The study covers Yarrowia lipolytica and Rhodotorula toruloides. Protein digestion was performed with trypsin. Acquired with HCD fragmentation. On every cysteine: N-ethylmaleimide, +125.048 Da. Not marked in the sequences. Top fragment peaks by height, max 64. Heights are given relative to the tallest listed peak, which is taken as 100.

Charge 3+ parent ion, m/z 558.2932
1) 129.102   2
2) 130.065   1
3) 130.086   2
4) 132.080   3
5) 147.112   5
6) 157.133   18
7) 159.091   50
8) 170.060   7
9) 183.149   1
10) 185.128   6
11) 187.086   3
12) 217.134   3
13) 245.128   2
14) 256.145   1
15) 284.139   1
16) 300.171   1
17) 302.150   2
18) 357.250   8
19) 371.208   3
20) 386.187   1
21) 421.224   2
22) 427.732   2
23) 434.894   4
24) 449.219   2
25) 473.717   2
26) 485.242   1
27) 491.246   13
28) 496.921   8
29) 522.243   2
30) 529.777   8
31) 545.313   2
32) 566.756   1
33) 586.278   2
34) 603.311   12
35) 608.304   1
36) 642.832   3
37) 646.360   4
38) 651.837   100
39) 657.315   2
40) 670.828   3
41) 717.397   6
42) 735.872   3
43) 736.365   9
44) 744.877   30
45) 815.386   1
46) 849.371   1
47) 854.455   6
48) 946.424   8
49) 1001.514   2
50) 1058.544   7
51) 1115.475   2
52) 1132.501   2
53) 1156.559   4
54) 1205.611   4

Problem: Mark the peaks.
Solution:
- y1+ +K, 147.112
- y3+ +PI, 357.250
- y5+ +GM, 545.313
- y6+ +T, 646.360
- y7+ +A, 717.397
- y8+ +H, 854.455
- y8++, 427.732
- y10+ +GF, 1058.544
- y10++, 529.777
- y11+ +F, 1205.611
- y11++, 603.311
- y12++ +P, 651.837
- y12+++, 434.894
- y13++ +W, 744.877
- y13+++, 496.921
- b2+ +AL, 185.128
- b3+ +W, 371.208
- y1-H2O+, 129.102
- y1-NH3+, 130.086
- y12-H2O++, 642.832
- y13-H2O++, 735.872
- y13-NH3++, 736.365
- a2+, 157.133
- internal PF-CO, 217.134
- internal PF, 245.128
- internal WP-CO, 256.145
- internal WP, 284.139
- internal LW, 300.171
- internal PFG, 302.150
- internal PFGF, 449.219
- internal PFGFH, 586.278
- internal PFGFHA, 657.315
- immonium W, 159.091

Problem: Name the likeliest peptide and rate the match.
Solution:
1. ALWPFGFHATGMPIK, 0.99